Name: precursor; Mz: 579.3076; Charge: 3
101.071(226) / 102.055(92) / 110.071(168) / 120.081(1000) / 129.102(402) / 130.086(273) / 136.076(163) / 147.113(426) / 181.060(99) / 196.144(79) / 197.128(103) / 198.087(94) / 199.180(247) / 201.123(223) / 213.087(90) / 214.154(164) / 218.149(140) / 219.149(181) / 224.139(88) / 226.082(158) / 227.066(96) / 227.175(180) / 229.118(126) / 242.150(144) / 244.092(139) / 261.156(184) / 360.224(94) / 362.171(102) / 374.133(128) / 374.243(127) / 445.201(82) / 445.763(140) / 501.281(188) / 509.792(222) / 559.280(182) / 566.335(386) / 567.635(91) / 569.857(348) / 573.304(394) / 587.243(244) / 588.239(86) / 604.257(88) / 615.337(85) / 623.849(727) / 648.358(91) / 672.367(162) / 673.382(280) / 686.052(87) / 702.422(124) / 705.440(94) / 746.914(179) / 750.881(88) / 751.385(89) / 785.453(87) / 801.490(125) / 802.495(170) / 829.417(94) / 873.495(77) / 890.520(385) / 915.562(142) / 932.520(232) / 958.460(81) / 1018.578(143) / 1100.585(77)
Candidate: QDFVDLQGQLRFAAK
Estimated confidence: 0.99
Mods: none; Monoisotopic mass: 1734.9053 Da; Mass error: -2.5 ppm; Intensity explained: 63%; Organism: Homo sapiens; Order not shown by the fragments: Q1-D2, G8-Q9, L10-A13
Ion assignments: 101.07 = a1; 120.08 = F immonium; 129.10 = y1-18; 130.09 = y1-17; 147.11 = y1; 201.12 = y2-17; 214.15 = int(LQ-28); 218.15 = y2; 226.08 = b2-18; 227.07 = b2-17; 229.12 = int(DL); 242.15 = int(LQ); 244.09 = b2; 362.17 = int(DFV); 374.13 = b3-17; 445.76 = y8(2+); 501.28 = y9-17(2+); 509.79 = y9(2+); 566.34 = y10(2+); 573.30 = prec-18(3+); 587.24 = b5-18; 615.34 = y11-17(2+); 623.85 = y11(2+); 673.38 = y12(2+); 705.44 = y6; 746.91 = y13(2+); 750.88 = b13-18(2+); 751.39 = b13-18(2+) 13C; 873.50 = y8-17; 890.52 = y8; 1018.58 = y9
Apparently also in the isolation window: IIFIIGGPGSGK, 2+, precursor 579.85. Ions: 227.18 = b2; 374.24 = b3; 559.28 = y7; 672.37 = y8; 785.45 = y9; 932.52 = y10

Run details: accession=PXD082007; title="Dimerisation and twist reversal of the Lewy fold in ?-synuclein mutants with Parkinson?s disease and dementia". Organism: Homo sapiens. Sample conditions: material: brain; extract: sarkosyl-insoluble fraction; method: label-free LC-MS/MS, Q Exactive Plus. The sample was digested using trypsin. Which fragmentation method? HCD.